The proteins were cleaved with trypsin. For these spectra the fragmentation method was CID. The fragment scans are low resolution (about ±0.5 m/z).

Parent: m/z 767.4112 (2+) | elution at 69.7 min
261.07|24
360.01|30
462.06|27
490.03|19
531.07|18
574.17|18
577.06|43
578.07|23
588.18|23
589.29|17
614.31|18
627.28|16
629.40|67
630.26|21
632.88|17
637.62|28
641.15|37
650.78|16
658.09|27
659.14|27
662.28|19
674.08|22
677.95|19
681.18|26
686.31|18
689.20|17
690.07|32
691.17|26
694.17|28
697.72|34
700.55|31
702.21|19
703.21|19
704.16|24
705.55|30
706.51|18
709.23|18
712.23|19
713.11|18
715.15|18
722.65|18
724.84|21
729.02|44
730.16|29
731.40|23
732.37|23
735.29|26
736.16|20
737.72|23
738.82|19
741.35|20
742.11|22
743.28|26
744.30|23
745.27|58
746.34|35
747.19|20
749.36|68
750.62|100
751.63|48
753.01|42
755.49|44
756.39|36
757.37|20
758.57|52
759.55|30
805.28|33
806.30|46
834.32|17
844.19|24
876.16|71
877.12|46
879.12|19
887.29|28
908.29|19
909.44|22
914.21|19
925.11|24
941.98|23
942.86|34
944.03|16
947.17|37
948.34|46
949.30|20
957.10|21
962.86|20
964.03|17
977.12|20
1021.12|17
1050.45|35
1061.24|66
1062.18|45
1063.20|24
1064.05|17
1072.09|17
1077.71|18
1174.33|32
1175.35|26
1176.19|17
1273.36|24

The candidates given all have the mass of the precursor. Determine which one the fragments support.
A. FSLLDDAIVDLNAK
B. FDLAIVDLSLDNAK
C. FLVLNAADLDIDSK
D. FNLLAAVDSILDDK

Answer: C
Matching b and y ions: 4 for A, 3 for B, 20 for C and 7 for D.

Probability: 99%
Peak assignments: 462.06 = y4, 577.06 = y5, 690.07 = y6, 805.28 = y7, 876.16 = y8, 947.17 = y9, 1061.24 = y10, 531.07 = y10++, 1174.33 = y11, 1273.36 = y12, 261.07 = b2, 360.01 = b3, 658.09 = b6, 729.02 = b7, 844.19 = b8, 957.10 = b9, 641.15 = b6-NH3, 712.23 = b7-NH3, 758.57 = p-H2O++, 877.12 = y8 M+1, 1062.18 = y10 M+1, 1175.35 = y11 M+1